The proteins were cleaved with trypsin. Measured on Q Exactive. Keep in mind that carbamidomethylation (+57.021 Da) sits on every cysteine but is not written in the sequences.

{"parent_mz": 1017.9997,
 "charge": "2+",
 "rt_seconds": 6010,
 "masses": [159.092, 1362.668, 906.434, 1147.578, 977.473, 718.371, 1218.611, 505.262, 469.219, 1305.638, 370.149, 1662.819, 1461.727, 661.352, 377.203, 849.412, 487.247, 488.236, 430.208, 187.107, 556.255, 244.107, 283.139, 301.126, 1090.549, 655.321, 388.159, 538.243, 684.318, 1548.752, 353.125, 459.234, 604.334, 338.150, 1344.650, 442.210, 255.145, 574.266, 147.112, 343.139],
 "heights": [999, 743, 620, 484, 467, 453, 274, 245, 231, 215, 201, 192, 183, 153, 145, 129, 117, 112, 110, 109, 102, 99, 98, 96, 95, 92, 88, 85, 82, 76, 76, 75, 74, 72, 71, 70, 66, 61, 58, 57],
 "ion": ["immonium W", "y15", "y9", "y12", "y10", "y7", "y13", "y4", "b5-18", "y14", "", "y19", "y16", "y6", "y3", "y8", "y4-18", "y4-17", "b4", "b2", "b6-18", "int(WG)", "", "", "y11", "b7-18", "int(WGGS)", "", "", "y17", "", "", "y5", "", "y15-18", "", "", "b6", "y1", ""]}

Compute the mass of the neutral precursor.
Taking the proton mass 1.00728 off the m/z and then multiplying by 2 gives 2033.985 Da.

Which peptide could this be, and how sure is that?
{"SVWGGSVGSAGLAGMGGVQTEK": "high"}

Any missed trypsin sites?
Zero.